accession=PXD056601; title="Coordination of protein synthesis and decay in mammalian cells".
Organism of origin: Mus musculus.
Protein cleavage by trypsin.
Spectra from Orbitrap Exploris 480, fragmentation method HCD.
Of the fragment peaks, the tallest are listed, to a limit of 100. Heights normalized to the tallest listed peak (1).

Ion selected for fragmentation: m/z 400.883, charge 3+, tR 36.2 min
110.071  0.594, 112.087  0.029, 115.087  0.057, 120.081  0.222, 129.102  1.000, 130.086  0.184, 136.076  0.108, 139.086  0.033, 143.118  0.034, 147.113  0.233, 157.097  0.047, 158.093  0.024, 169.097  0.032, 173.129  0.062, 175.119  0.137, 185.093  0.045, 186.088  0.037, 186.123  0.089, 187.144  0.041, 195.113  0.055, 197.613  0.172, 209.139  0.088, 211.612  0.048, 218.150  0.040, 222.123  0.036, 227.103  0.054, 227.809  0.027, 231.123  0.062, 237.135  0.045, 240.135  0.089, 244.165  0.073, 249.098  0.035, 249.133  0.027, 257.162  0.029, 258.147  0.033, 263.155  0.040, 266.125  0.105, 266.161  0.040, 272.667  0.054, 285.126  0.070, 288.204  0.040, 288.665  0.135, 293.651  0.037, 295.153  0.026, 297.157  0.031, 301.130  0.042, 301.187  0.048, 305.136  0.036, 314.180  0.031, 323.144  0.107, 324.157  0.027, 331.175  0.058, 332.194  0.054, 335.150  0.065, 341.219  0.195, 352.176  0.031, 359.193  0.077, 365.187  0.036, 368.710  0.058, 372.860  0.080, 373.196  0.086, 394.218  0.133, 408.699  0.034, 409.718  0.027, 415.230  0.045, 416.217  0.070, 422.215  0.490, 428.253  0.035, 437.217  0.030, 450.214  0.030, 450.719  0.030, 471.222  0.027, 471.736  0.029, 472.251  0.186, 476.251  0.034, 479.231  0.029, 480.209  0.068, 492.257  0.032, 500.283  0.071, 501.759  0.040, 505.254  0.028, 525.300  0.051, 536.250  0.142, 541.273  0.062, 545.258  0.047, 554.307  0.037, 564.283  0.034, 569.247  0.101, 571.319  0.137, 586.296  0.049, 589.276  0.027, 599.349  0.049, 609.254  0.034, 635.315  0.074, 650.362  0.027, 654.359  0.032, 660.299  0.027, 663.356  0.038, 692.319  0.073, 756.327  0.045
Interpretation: KHPEPSPSPPK
Reliability: very high, 99%
Mods: none
Molecular formula: C54H85N15O16
Theoretical neutral mass: 1199.6299 Da
Bond coverage: 8 of 10
Organism: Mus musculus
Order not shown by the fragments: K1-H2, P3-E4
Assignments:
  129.102 y1-H2O
  110.071 imm H
  147.113 y1
  341.219 y3
  130.086 y1-NH3
  244.165 y2
  525.300 y5
  266.161 b2
  263.155 y5^2
  428.253 y4
  492.257 b4
  249.133 b2-NH3
  295.153 b5^2